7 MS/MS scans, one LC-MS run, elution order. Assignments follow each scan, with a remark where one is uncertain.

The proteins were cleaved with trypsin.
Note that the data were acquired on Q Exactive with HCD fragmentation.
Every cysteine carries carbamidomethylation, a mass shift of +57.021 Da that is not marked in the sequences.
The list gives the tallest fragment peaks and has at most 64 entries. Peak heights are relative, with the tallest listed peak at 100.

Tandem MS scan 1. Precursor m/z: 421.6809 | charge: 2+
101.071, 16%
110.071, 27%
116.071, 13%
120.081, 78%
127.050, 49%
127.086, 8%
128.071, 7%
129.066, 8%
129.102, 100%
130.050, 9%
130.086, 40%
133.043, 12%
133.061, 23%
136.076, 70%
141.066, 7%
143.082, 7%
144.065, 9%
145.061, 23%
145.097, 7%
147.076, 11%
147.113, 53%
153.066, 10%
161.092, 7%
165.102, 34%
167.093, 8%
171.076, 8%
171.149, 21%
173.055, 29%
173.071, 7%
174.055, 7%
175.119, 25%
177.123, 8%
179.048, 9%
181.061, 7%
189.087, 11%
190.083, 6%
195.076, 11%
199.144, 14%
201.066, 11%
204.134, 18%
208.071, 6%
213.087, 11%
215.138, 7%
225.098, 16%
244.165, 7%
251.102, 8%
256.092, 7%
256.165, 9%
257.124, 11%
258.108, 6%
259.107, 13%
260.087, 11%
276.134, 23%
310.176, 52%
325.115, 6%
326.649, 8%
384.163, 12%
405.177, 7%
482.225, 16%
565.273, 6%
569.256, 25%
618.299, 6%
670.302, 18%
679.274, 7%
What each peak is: 147.113 is y1 +K | 310.176 is y2 +Y | 482.225 is y4 +GD | 569.256 is y5 +S | 670.302 is y6 +T | 173.055 is b2 +GD | 129.102 is y1-H2O | 130.086 is y1-NH3 | 326.649 is y6-H2O++ | 384.163 is y7-H2O++ | 256.092 is b3-H2O | 145.061 is a2 | 260.087 is internal-SGD | 136.076 is Imm-Y
Leading candidate: GDTSGDYK [highly likely]
Monoisotopic mass: 841.3454 Da; Matched intensity: 41%

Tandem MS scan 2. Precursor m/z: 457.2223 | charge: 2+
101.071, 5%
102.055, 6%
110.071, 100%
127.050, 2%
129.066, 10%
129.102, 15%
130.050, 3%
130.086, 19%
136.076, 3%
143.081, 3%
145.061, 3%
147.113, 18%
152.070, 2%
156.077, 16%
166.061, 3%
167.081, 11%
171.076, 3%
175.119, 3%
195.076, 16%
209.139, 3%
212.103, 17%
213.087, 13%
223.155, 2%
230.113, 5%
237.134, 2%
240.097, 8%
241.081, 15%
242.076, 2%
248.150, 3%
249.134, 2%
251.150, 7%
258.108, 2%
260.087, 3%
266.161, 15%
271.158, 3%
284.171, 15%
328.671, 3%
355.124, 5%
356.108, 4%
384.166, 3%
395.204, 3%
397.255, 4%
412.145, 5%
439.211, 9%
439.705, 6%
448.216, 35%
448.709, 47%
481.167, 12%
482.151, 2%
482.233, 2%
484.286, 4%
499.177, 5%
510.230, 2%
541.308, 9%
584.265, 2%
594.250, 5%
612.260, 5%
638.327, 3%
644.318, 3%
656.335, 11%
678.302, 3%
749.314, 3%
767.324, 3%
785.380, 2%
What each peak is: no ion series assigned
Leading candidate: none found

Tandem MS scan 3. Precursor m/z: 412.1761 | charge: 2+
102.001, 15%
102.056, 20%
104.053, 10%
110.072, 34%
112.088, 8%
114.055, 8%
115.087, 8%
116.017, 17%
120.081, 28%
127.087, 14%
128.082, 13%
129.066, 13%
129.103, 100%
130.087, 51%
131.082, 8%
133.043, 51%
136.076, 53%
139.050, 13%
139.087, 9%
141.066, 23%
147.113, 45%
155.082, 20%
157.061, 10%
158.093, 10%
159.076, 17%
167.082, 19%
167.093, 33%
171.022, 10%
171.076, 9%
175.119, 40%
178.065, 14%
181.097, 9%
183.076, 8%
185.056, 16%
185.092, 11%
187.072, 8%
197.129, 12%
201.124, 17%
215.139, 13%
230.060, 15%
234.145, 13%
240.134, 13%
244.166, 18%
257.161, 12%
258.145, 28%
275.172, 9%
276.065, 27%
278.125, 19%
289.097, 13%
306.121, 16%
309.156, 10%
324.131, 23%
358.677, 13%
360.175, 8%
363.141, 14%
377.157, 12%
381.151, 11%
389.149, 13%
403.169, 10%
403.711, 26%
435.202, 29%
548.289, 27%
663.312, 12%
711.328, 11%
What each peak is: no ion series assigned
Leading candidate: no confident match

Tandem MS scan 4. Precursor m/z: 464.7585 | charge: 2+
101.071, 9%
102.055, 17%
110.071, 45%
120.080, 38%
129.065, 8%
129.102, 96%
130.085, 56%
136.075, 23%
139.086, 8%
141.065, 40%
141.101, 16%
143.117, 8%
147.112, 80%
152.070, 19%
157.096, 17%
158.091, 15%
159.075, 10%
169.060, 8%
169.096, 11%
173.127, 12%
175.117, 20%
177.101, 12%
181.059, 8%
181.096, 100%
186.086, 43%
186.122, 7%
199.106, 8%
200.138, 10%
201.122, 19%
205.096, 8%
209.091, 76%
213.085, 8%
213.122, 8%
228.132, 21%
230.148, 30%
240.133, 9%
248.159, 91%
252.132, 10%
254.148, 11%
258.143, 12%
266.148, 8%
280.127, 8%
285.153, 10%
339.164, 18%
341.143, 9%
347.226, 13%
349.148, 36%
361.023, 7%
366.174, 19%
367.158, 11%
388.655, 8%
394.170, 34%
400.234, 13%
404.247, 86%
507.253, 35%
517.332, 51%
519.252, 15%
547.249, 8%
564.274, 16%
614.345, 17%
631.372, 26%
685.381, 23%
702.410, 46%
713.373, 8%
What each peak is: 147.112 is y1 +K | 248.159 is y2 +T | 347.226 is y3 +V | 404.247 is y4 +G | 517.332 is y5 +I | 631.372 is y6 +N | 702.410 is y7 +A | 400.234 is y8++ +P | 129.102 is y1-H2O | 130.085 is y1-NH3 | 230.148 is y2-H2O | 614.345 is y6-NH3 | 685.381 is y7-NH3 | 209.091 is b2-H2O | 280.127 is b3-H2O | 394.170 is b4-H2O | 507.253 is b5-H2O | 564.274 is b6-H2O | 102.055 is a1 | 199.106 is a2 | 141.101 is internal-PA-CO | 157.096 is internal-GV | 158.091 is internal-AN-CO | 169.096 is internal-PA | 173.127 is internal-VT-CO | 186.086 is internal-AN | 200.138 is internal-NI-CO | 201.122 is internal-VT | 228.132 is internal-NI | 240.133 is internal-GVT-H2O | 258.143 is internal-GVT | 285.153 is internal-NIG
Leading candidate: EPANIGVTK [almost certain]
Monoisotopic mass: 927.5025 Da; Matched intensity: 65%

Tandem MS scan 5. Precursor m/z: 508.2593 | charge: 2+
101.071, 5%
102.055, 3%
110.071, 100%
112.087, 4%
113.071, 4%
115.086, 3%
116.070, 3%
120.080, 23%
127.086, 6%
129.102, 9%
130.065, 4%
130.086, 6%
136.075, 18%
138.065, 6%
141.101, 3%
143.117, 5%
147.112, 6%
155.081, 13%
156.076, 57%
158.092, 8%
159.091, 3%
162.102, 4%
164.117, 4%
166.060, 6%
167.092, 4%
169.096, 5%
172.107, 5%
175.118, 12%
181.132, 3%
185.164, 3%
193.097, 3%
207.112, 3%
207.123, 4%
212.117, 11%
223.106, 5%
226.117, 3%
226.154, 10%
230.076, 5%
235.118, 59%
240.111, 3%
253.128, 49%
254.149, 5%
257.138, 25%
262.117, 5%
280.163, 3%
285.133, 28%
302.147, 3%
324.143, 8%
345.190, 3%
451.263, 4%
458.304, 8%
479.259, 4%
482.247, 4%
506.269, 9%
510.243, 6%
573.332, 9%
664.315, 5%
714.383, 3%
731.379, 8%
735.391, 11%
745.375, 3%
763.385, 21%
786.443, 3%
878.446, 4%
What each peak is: no ion series assigned
Leading candidate: not identified

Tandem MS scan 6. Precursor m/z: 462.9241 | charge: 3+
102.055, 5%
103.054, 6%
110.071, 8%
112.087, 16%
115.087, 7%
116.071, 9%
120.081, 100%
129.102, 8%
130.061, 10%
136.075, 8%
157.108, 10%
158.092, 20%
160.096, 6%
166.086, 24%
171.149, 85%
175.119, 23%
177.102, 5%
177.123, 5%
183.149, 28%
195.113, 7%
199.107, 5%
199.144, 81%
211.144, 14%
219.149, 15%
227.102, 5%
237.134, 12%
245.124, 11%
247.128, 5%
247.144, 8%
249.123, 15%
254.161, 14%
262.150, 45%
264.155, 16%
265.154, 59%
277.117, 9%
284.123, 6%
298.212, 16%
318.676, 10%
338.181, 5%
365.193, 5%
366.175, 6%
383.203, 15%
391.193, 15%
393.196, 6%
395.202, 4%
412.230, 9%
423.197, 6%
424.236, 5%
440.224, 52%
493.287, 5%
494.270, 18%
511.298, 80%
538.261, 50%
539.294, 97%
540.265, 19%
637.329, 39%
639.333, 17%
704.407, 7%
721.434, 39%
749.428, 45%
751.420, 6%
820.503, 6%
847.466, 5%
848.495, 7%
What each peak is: 175.119 is y1 +R | 262.150 is y2 +S | 391.193 is y3 +E | 538.261 is y4 +F | 637.329 is y5 +V | 847.466 is y7 +PL | 424.236 is y7++ | 254.161 is b2 +RP | 383.203 is b3 +E | 440.224 is b4 +G | 539.294 is b5 +V | 318.676 is b6++ +P | 749.428 is b7 +L | 848.495 is b8 +V | 157.108 is y1-H2O | 158.092 is y1-NH3 | 245.124 is y2-NH3 | 237.134 is b2-NH3 | 365.193 is b3-H2O | 366.175 is b3-NH3 | 423.197 is b4-NH3 | 412.230 is a4 | 511.298 is a5 | 721.434 is a7 | 820.503 is a8 | 183.149 is internal-PL-CO | 199.107 is internal-PE-CO | 211.144 is internal-PL | 219.149 is internal-VF-CO | 227.102 is internal-PE | 247.144 is internal-VF | 249.123 is internal-FE-CO | 277.117 is internal-FE | 284.123 is internal-PEG | 102.055 is Imm-E | 112.087 is Imm-R-NH3 | 120.081 is Imm-F
Leading candidate: RPEGVPLVFESR picked at isotope +1 [highly likely]
Monoisotopic mass: 1384.7463 Da; Matched intensity: 65%

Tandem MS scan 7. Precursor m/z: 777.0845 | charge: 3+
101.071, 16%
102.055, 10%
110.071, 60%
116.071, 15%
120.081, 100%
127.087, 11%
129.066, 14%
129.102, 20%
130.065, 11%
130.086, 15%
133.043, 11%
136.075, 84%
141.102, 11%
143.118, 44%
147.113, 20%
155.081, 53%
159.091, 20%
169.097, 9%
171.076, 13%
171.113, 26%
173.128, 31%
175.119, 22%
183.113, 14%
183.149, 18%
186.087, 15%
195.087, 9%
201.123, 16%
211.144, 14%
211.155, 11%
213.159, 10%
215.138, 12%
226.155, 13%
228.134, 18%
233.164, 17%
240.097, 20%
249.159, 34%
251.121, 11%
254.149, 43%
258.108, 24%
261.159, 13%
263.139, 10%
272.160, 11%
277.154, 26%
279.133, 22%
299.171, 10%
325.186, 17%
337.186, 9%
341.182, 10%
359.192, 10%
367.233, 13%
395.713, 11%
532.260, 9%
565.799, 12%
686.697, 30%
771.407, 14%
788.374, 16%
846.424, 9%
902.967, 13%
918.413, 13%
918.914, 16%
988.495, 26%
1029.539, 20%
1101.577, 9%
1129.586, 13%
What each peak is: 175.119 is y1 +R | 532.260 is y4 +YGH | 788.374 is y6 +QQ | 988.495 is y8 +SI | 1101.577 is y9 +I | 846.424 is y14++ | 902.967 is y15++ +I | 1029.539 is y18++ +PGV | 686.697 is y18+++ | 171.113 is b2 +GL | 272.160 is b3 +T | 254.149 is b3-H2O | 143.118 is a2 | 771.407 is parent-NH3+++ | 299.171 is internal-GQL | 367.233 is internal-PGVI | 101.071 is Imm-Q | 102.055 is Imm-E | 110.071 is Imm-H | 136.075 is Imm-Y
Leading candidate: GLTPGVIYEGQLISIQQYGHR [highly likely]
Monoisotopic mass: 2328.2226 Da; Matched intensity: 38%